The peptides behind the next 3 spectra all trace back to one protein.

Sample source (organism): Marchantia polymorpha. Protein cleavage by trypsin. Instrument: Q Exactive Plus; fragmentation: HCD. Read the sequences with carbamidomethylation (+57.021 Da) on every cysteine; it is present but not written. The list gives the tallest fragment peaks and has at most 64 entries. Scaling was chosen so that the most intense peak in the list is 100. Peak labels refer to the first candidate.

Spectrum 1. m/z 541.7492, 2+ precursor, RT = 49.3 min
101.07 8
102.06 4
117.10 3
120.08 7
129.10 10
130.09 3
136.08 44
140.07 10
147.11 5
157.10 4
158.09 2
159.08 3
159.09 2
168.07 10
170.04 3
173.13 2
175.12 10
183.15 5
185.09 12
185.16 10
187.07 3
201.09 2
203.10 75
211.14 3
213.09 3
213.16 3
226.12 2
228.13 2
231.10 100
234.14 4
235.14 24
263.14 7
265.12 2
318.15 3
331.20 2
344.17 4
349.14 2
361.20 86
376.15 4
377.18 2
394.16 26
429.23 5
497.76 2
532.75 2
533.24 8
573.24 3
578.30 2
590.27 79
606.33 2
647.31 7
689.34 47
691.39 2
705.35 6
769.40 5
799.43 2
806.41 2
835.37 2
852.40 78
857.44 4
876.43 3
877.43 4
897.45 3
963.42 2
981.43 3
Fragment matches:
ion	m/z
y1 +R	175.12
y2 +W	361.20
y4 +GD	533.24
y5 +G	590.27
y6 +V	689.34
y7 +Y	852.40
y8 +E	981.43
b2 +TE	231.10
b3 +Y	394.16
y1-NH3	158.09
y2-NH3	344.17
y5-NH3	573.24
y7-NH3	835.37
y8-H2O	963.42
b2-H2O	213.09
b3-H2O	376.15
a2	203.10
precursor-H2O++	532.75
internal-VG-CO	129.10
internal-VG	157.10
internal-YV-CO	235.14
internal-YV	263.14
imm. E	102.06
imm. Y	136.08
imm. W	159.09
Putative peptide: TEYVGGDWR [confident]

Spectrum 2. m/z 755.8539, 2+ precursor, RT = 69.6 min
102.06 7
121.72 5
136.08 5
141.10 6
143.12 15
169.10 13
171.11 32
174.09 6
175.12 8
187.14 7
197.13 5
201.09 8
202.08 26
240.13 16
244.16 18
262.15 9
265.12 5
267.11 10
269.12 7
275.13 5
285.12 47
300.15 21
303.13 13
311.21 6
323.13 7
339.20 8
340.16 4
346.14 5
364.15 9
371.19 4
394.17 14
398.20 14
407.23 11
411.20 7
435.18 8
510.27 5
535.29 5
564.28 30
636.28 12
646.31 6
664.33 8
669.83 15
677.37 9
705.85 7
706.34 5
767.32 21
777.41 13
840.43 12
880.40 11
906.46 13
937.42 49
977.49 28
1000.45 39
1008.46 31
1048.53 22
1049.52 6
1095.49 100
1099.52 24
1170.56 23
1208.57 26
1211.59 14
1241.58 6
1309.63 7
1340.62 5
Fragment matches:
ion	m/z
y1 +R	175.12
y2 +S	262.15
y5 +NME	636.28
y6 +M	767.32
y7 +L	880.40
y8 +G	937.42
y9 +A	1008.46
y10 +S	1095.49
y11 +I	1208.57
y12 +T	1309.63
b2 +NS	202.08
b3 +T	303.13
y12-H2O++	646.31
b3-H2O	285.12
b4-H2O	398.20
a2	174.09
a3	275.13
imm. E	102.06
Putative peptide: NSTISAGLMNMESR [confident]
Likely co-fragmented peptide: VAEYAAELEQYPK, charge 2, m/z 755.87; its peaks: b2 171.11, y2 244.16, b3 300.15, y3 407.23, y4 535.29, y5 664.33, y6 777.41, y8 977.49, y9 1048.53, y10 1211.59

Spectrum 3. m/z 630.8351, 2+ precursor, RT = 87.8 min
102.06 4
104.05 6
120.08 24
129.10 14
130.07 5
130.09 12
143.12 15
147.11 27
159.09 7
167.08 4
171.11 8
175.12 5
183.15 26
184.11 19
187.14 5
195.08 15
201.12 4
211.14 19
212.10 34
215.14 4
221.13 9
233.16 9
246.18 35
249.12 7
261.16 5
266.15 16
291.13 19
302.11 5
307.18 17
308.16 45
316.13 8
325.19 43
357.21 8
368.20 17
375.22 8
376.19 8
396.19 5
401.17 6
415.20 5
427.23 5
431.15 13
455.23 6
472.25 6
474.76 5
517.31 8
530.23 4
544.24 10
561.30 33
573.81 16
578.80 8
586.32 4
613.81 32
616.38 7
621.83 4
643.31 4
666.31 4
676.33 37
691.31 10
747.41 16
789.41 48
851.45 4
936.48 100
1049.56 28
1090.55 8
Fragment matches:
ion	m/z
y1 +K	147.11
y2 +V	246.18
y3 +E	375.22
y4 +W	561.30
y5 +D	676.33
y6 +L	789.41
y7 +F	936.48
y8 +L	1049.56
y9++ +P	573.81
b2 +NP	212.10
b3 +L	325.19
b4 +F	472.25
y1-H2O	129.10
y1-NH3	130.09
y3-H2O	357.21
b2-NH3	195.08
b3-H2O	307.18
b3-NH3	308.16
b4-NH3	455.23
a2	184.11
precursor-H2O++	621.83
internal-PL-CO	183.15
internal-PL	211.14
internal-LF-CO	233.16
internal-LF	261.16
internal-DW	302.11
internal-WE	316.13
internal-FLD	376.19
internal-LDW	415.20
internal-DWE	431.15
internal-DWEV	530.23
internal-LDWE	544.24
internal-PLFLD	586.32
imm. E	102.06
imm. F	120.08
imm. W	159.09
Putative peptide: NPLFLDWEVK [confident]
Likely co-fragmented peptide: GIDDIMVSLAAR, charge 2, m/z 630.84; its peaks: b2 171.11, y1 175.12, b4 401.17, y5 517.31, y6 616.38, y7 747.41, y10 1090.55

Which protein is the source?
Alpha-MPP (AXG93_2931s1140, A0A176VX73).

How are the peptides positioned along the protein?
NPLFLDWEVK (189-198), TEYVGGDWR (298-306), NSTISAGLMNMESR (429-442).

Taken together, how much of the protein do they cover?
They cover 6% of the protein, 33 of its 527 residues.